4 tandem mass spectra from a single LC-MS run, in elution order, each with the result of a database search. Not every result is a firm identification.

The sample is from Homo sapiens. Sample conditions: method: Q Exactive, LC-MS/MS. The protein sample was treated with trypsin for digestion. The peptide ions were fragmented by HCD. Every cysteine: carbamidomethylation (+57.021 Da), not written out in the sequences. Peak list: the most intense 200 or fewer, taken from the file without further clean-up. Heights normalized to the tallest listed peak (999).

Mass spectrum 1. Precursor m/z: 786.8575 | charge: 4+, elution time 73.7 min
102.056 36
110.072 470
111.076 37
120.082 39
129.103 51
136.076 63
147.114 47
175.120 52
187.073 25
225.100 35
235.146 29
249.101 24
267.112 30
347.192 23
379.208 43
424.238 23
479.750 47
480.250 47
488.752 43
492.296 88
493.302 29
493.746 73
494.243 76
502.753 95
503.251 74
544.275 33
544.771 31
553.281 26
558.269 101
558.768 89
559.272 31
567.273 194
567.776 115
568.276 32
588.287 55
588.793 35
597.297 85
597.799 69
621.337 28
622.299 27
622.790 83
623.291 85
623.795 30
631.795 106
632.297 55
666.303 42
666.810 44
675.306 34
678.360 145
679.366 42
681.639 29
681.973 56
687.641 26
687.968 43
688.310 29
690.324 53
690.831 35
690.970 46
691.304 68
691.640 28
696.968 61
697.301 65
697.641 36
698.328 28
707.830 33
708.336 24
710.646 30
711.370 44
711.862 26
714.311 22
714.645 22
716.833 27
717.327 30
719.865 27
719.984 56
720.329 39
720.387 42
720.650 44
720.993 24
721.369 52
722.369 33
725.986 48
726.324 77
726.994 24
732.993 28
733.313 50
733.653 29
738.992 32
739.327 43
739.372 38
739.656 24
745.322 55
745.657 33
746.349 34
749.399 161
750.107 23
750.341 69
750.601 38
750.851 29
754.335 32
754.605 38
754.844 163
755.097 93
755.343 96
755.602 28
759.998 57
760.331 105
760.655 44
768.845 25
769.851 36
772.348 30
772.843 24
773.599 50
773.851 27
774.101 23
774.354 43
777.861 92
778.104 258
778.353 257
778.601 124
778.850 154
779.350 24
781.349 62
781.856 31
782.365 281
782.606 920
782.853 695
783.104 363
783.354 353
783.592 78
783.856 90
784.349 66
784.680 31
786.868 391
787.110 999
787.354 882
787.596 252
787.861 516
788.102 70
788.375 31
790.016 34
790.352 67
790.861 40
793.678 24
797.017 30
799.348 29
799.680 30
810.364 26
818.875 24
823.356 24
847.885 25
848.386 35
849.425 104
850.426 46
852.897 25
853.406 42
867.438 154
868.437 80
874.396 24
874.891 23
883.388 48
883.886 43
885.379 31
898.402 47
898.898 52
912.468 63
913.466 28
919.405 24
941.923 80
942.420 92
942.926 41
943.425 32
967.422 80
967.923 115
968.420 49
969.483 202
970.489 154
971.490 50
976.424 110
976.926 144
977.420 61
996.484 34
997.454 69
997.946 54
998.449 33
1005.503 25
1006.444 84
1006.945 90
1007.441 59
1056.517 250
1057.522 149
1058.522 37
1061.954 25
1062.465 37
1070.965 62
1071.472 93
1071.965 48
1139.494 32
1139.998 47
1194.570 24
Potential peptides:
* EPERQVQHEESTEGEADHSGYAGELGFR (confidence 99%)
Formula: C131H194N40O51
Fragment matches: 175.12 y1; 379.21 y3; 492.30 y4; 621.34 y5; 678.36 y6; 749.40 y7; 912.47 y8; 969.48 y9; 1056.52 y10; 597.30 y11^2; 690.32 y13^2; 754.84 y14^2; 847.89 y16^2; 898.40 y17^2; 941.92 y18^2; 1006.44 y19^2; 1070.97 y20^2; 714.31 y20^3; 1139.49 y21^2; 760.00 y21^3; 739.37 b6; 867.44 b7; 502.75 b8^2; 567.27 b9^2; 631.80 b10^2; 675.31 b11^2; 790.35 b13^2; 818.88 b14^2; 883.39 b15^2; 976.42 b17^2; 696.97 b18^3; 725.99 b19^3; 799.35 b21^3; 588.29 y11-H2O^2; 774.35 y15-H2O^2; 1061.95 y20-H2O^2; 494.24 b4-H2O; 622.30 b5-H2O; 721.37 b6-H2O; 849.43 b7-H2O; 493.75 b8-H2O^2; 558.27 b9-H2O^2; 622.79 b10-H2O^2; 666.30 b11-H2O^2; 716.83 b12-H2O^2; 717.33 b12-NH3^2; 781.35 b13-H2O^2; 810.36 b14-NH3^2; 967.42 b17-H2O^2; 102.06 a1; 782.61 prec-NH3^4; 187.07 int(EG); 225.10 int(HS); 249.10 int(HE-H2O); 267.11 int(HE); 110.07 imm H; 120.08 imm F; 136.08 imm Y; 111.08 imm H isotope; 493.30 y4 isotope; 503.25 b8^2 isotope; 558.77 b9-H2O^2 isotope; 559.27 b9-H2O^2 2nd isotope; 567.78 b9^2 isotope; 568.28 b9^2 2nd isotope; 588.79 y11-H2O^2 isotope; 597.80 y11^2 isotope; 623.29 b10-H2O^2 isotope; 623.80 b10-H2O^2 2nd isotope; 632.30 b10^2 isotope; 666.81 b11-H2O^2 isotope; 679.37 y6 isotope; 690.83 y13^2 isotope; 697.30 b18^3 isotope; 697.64 b18^3 2nd isotope; 714.65 y20^3 isotope; 722.37 b6-H2O isotope; 726.32 b19^3 isotope; 755.34 y14^2 isotope; 760.33 y21^3 isotope; 781.86 b13-H2O^2 isotope; 782.85 prec-NH3^4 isotope; 783.10 prec-NH3^4 2nd isotope; 783.35 prec-NH3^4 3rd isotope; 799.68 b21^3 isotope; 848.39 y16^2 isotope; 850.43 b7-H2O isotope; 868.44 b7 isotope; 883.89 b15^2 isotope; 898.90 y17^2 isotope; 913.47 y8 isotope; 942.42 y18^2 isotope; 942.93 y18^2 2nd isotope; 943.43 y18^2 3rd isotope; 967.92 b17-H2O^2 isotope; 968.42 b17-H2O^2 2nd isotope; 970.49 y9 isotope; 971.49 y9 2nd isotope; 976.93 b17^2 isotope; 977.42 b17^2 2nd isotope; 1006.95 y19^2 isotope; 1007.44 y19^2 2nd isotope; 1057.52 y10 isotope; 1058.52 y10 2nd isotope; 1062.47 y20-H2O^2 isotope; 1071.47 y20^2 isotope; 1071.97 y20^2 2nd isotope; 1140.00 y21^2 isotope

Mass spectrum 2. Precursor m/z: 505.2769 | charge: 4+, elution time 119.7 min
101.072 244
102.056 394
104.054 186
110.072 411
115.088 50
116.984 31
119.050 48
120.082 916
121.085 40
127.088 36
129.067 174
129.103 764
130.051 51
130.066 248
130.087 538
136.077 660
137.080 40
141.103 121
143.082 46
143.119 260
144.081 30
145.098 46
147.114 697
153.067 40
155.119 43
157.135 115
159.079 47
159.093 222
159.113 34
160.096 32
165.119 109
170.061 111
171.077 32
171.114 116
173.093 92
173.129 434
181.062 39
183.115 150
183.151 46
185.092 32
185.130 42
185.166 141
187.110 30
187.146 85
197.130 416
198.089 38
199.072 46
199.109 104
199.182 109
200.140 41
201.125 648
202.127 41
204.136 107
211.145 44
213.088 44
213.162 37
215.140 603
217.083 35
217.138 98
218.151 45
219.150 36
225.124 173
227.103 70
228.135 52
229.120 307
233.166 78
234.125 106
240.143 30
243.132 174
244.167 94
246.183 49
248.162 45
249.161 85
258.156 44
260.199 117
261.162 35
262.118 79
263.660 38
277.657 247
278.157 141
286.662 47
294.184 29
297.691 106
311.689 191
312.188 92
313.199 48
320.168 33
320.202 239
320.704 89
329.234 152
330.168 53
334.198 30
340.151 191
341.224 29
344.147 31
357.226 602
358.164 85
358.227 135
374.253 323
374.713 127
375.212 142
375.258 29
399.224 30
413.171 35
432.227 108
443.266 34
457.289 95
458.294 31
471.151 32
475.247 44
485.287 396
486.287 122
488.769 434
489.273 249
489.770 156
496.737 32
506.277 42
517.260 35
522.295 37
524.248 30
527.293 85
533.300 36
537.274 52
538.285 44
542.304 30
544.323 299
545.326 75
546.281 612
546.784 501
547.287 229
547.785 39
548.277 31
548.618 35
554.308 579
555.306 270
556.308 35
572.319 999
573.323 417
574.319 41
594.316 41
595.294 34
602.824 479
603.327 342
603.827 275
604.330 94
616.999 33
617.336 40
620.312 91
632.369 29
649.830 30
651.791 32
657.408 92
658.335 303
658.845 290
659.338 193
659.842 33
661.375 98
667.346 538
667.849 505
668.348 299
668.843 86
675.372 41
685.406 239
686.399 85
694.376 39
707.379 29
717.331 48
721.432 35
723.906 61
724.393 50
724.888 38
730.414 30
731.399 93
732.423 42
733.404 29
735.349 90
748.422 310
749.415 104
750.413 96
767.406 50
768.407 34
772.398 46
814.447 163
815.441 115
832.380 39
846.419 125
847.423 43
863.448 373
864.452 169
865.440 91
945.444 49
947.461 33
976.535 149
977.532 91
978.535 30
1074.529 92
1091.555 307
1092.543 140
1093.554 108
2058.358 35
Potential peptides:
* RTVQSLEIDLDSMRNLK (confidence 99%)
Formula: C84H148N26O29S
Fragment matches: 147.11 y1; 260.20 y2; 748.42 y6; 374.71 y6^2; 863.45 y7; 432.23 y7^2; 976.54 y8; 488.77 y8^2; 1091.56 y9; 546.28 y9^2; 602.82 y10^2; 667.35 y11^2; 767.41 y13^2; 258.16 b2; 357.23 b3; 485.29 b4; 572.32 b5; 286.66 b5^2; 685.41 b6; 814.45 b7; 129.10 y1-H2O; 130.09 y1-NH3; 730.41 y6-H2O; 731.40 y6-NH3; 846.42 y7-NH3; 1074.53 y9-NH3; 537.27 y9-H2O^2; 594.32 y10-NH3^2; 658.34 y11-H2O^2; 240.14 b2-H2O; 554.31 b5-H2O; 277.66 b5-H2O^2; 334.20 b6-H2O^2; 329.23 a3; 457.29 a4; 544.32 a5; 657.41 a6; 173.13 int(TV-CO); 183.12 int(TV-H2O); 200.14 int(VQ-CO); 201.13 int(TV); 228.14 int(VQ); 229.12 int(ID); 330.17 int(SLE); 340.15 int(EID-H2O); 344.15 int(DLD); 358.16 int(EID); 101.07 imm Q; 102.06 imm E; 104.05 imm M; 202.13 int(TV) isotope; 278.16 b5-H2O^2 isotope; 358.23 b3 isotope; 458.29 a4 isotope; 486.29 b4 isotope; 489.27 y8^2 isotope; 545.33 a5 isotope; 546.78 y9^2 isotope; 547.29 y9^2 2nd isotope; 547.79 y9^2 3rd isotope; 555.31 b5-H2O isotope; 556.31 b5-H2O 2nd isotope; 573.32 b5 isotope; 603.33 y10^2 isotope; 603.83 y10^2 2nd isotope; 604.33 y10^2 3rd isotope; 667.85 y11^2 isotope; 668.35 y11^2 2nd isotope; 847.42 y7-NH3 isotope; 864.45 y7 isotope; 977.53 y8 isotope; 978.54 y8 2nd isotope

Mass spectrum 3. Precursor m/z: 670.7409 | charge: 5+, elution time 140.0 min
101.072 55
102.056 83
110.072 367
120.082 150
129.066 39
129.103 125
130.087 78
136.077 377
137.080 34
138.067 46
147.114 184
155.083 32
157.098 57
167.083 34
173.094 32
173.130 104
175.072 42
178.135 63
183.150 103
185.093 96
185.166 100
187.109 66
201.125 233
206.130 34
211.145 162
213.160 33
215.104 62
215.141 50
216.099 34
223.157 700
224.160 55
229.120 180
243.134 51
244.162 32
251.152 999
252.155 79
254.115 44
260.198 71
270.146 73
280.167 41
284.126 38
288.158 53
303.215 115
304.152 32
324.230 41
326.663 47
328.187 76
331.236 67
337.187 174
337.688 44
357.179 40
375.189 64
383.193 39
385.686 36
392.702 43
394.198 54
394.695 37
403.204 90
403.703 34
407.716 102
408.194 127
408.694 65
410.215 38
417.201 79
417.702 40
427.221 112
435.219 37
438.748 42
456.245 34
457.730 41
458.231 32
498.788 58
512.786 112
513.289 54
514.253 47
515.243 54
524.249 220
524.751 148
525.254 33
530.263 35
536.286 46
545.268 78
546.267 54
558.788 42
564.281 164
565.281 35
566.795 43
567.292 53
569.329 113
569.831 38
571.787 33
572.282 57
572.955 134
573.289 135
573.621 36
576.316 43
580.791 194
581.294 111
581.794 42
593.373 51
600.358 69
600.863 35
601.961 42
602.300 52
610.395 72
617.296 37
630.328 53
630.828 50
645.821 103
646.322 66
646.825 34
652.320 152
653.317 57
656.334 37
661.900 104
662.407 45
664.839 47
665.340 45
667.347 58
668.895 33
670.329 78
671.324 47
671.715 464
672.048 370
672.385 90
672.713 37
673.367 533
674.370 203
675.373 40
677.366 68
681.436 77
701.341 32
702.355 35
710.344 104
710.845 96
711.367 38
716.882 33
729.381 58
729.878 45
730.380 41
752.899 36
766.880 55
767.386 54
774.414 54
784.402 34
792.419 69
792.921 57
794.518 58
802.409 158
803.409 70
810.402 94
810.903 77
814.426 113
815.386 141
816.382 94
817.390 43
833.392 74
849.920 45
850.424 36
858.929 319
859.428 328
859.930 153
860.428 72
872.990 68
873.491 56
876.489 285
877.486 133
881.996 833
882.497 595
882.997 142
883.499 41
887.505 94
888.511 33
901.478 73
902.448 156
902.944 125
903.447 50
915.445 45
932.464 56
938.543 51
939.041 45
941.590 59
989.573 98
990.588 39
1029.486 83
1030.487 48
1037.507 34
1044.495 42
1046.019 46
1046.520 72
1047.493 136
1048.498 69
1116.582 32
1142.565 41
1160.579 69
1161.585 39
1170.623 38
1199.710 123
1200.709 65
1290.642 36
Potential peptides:
* EAARQNYVDLVSSLSPSLESSSQVEPGTDRK (confidence 99%)
Formula: C140H229N41O54
Fragment matches: 147.11 y1; 303.22 y2; 576.32 y5; 673.37 y6; 337.19 y6^2; 802.41 y7; 901.48 y8; 558.79 y10^2; 602.30 y11^2; 1290.64 y12; 645.82 y12^2; 710.34 y13^2; 766.88 y14^2; 810.40 y15^2; 858.93 y16^2; 572.96 y16^3; 902.45 y17^2; 601.96 y17^3; 1046.02 y20^2; 833.39 b7; 417.20 b7^2; 932.46 b8; 1047.49 b9; 524.25 b9^2; 1160.58 b10; 580.79 b10^2; 630.33 b11^2; 129.10 y1-H2O; 130.09 y1-NH3; 656.33 y6-NH3; 784.40 y7-H2O; 392.70 y7-H2O^2; 701.34 y13-H2O^2; 849.92 y16-H2O^2; 1037.51 y20-NH3^2; 254.12 b3-H2O; 410.22 b4-H2O; 652.32 b6-H2O; 326.66 b6-H2O^2; 815.39 b7-H2O; 408.19 b7-H2O^2; 915.45 b8-NH3; 457.73 b8-H2O^2; 1029.49 b9-H2O; 515.24 b9-H2O^2; 1142.57 b10-H2O; 571.79 b10-H2O^2; 572.28 b10-NH3^2; 664.84 b12-H2O^2; 102.06 a1; 173.09 a2; 270.15 int(SSL-H2O); 284.13 int(EPG); 288.16 int(SSL); 328.19 int(VDL); 357.18 int(QVE); 375.19 int(SSLS); 383.19 int(VEPG); 427.22 int(PSLE); 514.25 int(PSLES); 101.07 imm Q; 136.08 imm Y; 137.08 imm Y isotope; 337.69 y6^2 isotope; 408.69 b7-H2O^2 isotope; 417.70 b7^2 isotope; 458.23 b8-H2O^2 isotope; 524.75 b9^2 isotope; 525.25 b9^2 2nd isotope; 573.29 y16^3 isotope; 573.62 y16^3 2nd isotope; 581.29 b10^2 isotope; 581.79 b10^2 2nd isotope; 630.83 b11^2 isotope; 646.32 y12^2 isotope; 646.83 y12^2 2nd isotope; 653.32 b6-H2O isotope; 665.34 b12-H2O^2 isotope; 674.37 y6 isotope; 675.37 y6 2nd isotope; 710.85 y13^2 isotope; 767.39 y14^2 isotope; 803.41 y7 isotope; 810.90 y15^2 isotope; 816.38 b7-H2O isotope; 817.39 b7-H2O 2nd isotope; 850.42 y16-H2O^2 isotope; 859.43 y16^2 isotope; 859.93 y16^2 2nd isotope; 860.43 y16^2 3rd isotope; 902.94 y17^2 isotope; 903.45 y17^2 2nd isotope; 1030.49 b9-H2O isotope; 1046.52 y20^2 isotope; 1048.50 b9 isotope; 1161.59 b10 isotope

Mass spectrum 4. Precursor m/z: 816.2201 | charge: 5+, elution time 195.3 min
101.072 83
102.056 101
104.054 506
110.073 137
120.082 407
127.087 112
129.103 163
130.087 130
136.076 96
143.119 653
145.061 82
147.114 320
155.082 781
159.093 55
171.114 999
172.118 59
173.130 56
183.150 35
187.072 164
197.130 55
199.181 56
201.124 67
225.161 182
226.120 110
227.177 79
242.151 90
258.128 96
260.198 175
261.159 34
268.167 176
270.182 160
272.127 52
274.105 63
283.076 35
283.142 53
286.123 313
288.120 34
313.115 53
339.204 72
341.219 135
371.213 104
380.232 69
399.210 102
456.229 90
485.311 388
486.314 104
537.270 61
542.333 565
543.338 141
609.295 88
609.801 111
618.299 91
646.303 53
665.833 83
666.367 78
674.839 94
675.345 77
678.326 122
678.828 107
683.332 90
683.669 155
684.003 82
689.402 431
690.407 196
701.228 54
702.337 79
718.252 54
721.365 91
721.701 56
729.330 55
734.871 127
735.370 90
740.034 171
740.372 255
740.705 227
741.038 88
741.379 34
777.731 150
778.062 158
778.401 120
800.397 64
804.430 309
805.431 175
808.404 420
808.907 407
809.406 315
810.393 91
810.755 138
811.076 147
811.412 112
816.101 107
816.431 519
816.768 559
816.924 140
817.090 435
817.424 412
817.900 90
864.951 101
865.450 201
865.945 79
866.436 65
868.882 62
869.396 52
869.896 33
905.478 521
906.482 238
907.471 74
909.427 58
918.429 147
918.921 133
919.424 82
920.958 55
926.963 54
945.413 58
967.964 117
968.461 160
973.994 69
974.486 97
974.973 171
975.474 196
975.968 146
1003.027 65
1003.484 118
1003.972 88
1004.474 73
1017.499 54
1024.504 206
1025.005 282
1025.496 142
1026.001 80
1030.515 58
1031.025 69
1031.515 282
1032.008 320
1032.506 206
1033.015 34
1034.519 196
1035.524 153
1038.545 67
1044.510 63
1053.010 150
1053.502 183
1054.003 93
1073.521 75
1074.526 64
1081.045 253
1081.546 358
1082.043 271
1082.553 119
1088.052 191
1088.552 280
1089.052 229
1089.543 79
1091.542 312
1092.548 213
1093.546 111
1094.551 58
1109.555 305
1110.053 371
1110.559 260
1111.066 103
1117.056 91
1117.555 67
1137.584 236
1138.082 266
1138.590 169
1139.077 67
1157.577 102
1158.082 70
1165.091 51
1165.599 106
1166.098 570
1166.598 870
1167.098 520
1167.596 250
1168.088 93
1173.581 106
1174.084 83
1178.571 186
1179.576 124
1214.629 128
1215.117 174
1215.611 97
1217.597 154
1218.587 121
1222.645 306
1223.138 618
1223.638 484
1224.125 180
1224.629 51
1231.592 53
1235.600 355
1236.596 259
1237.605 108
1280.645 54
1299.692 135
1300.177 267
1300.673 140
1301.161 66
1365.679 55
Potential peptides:
* VAVN(deam)GVQLHYQQTGEGDHAVLLLPGMLGSGETDFGPQLK (confidence 75%)
* VAVNGVQ(deam)LHYQQTGEGDHAVLLLPGMLGSGETDFGPQLK (confidence 5%)
* VAVNGVQLHYQQ(deam)TGEGDHAVLLLPGMLGSGETDFGPQLK (confidence 5%)
* VAVNGVQLHYQ(deam)QTGEGDHAVLLLPGMLGSGETDFGPQLK (confidence 5%)
Fragment matches for the leading candidate: 147.11 y1; 260.20 y2; 485.31 y4; 542.33 y5; 689.40 y6; 804.43 y7; 905.48 y8; 1034.52 y9; 1091.54 y10; 1178.57 y11; 1235.60 y12; 618.30 y12^2; 674.84 y13^2; 740.37 y14^2; 171.11 b2; 270.18 b3; 967.96 b18^2; 1003.48 b19^2; 1053.01 b20^2; 702.34 b20^3; 1109.56 b21^2; 740.03 b21^3; 1166.10 b22^2; 777.73 b22^3; 1222.65 b23^2; 1299.69 b25^2; 129.10 y1-H2O; 130.09 y1-NH3; 1017.50 y9-NH3; 1073.52 y10-H2O; 537.27 y10-H2O^2; 1217.60 y12-H2O; 609.30 y12-H2O^2; 665.83 y13-H2O^2; 808.40 y16-H2O^2; 864.95 y17-H2O^2; 1044.51 b20-NH3^2; 1157.58 b22-NH3^2; 143.12 a2; 127.09 int(PG-CO); 145.06 int(GS); 155.08 int(PG); 187.07 int(GE); 199.18 int(LL-CO); 226.12 int(PQ); 227.18 int(LL); 242.15 int(QL); 268.17 int(LPG); 272.13 int(VN(deam)G); 274.11 int(SGE); 283.14 int(GPQ); 286.12 int(PGM); 288.12 int(TGE); 339.20 int(PQL); 341.22 int(VQL); 399.21 int(LPGM); 456.23 int(PGMLG); 101.07 imm Q; 102.06 imm E; 104.05 imm M; 110.07 imm H; 120.08 imm F; 136.08 imm Y; 172.12 b2 isotope; 486.31 y4 isotope; 543.34 y5 isotope; 609.80 y12-H2O^2 isotope; 675.35 y13^2 isotope; 690.41 y6 isotope; 778.06 b22^3 isotope; 778.40 b22^3 2nd isotope; 805.43 y7 isotope; 808.91 y16-H2O^2 isotope; 809.41 y16-H2O^2 2nd isotope; 865.45 y17-H2O^2 isotope; 865.95 y17-H2O^2 2nd isotope; 906.48 y8 isotope; 968.46 b18^2 isotope; 1035.52 y9 isotope; 1074.53 y10-H2O isotope; 1092.55 y10 isotope; 1093.55 y10 2nd isotope; 1094.55 y10 3rd isotope; 1110.05 b21^2 isotope; 1110.56 b21^2 2nd isotope; 1111.07 b21^2 3rd isotope; 1158.08 b22-NH3^2 isotope; 1166.60 b22^2 isotope; 1167.10 b22^2 2nd isotope; 1167.60 b22^2 3rd isotope; 1179.58 y11 isotope; 1223.14 b23^2 isotope; 1223.64 b23^2 2nd isotope; 1236.60 y12 isotope; 1237.61 y12 2nd isotope